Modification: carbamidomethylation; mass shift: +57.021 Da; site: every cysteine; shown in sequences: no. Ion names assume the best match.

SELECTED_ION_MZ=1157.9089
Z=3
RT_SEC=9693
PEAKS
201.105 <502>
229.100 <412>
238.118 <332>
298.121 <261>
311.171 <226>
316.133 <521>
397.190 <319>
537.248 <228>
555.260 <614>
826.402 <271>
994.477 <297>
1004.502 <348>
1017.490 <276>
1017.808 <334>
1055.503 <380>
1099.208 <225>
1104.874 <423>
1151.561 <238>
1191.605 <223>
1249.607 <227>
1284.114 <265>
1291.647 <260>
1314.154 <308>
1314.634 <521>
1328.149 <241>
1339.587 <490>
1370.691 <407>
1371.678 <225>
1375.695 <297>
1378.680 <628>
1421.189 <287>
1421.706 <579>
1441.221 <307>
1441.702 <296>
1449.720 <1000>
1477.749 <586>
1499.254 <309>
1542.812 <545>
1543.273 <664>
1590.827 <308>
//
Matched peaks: 1004.502 is y9+ | 1291.647 is y12+ | 1378.680 is y13+ | 1477.749 is y14+ | 1590.827 is y15+ | 1249.607 is y23++ | 1314.154 is y24++ | 1370.691 is y25++ | 1421.189 is y26++ | 1449.720 is y27++ | 1499.254 is y28++ | 1104.874 is y31+++ | 1441.221 is y27-NH3++ | 238.118 is b3-H2O+ | 555.260 is b6-H2O+ | 826.402 is b9-H2O+ | 1151.561 is parent-H2O+++ | 201.105 is internal PM-CO | 229.100 is internal PM | 298.121 is internal PMS-H2O | 316.133 is internal PMS
Leading candidate: GTPMSVGTLEEIIDDNHAIVSTSVGSEHYVSIL isolated at M+1 (very likely)
Modifications: none; Elemental formula: C150H240N38O54S; Backbone bonds with an ion: 12 of 32; Order taken from the database: G1-T2, P3-S5, E11-A18, T22-V24, G25-L33

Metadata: The material is from Homo sapiens. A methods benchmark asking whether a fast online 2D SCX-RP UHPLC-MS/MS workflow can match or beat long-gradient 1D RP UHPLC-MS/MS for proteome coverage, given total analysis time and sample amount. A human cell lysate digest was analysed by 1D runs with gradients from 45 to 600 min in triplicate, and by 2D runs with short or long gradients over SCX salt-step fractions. Conditions of this sample: run type: fraction series; material: cell lysate tryptic digest; method: 2D SCX-RP UHPLC-MS/MS, long gradients; fraction: SCX 100 mM salt step. Precursors were fragmented using HCD.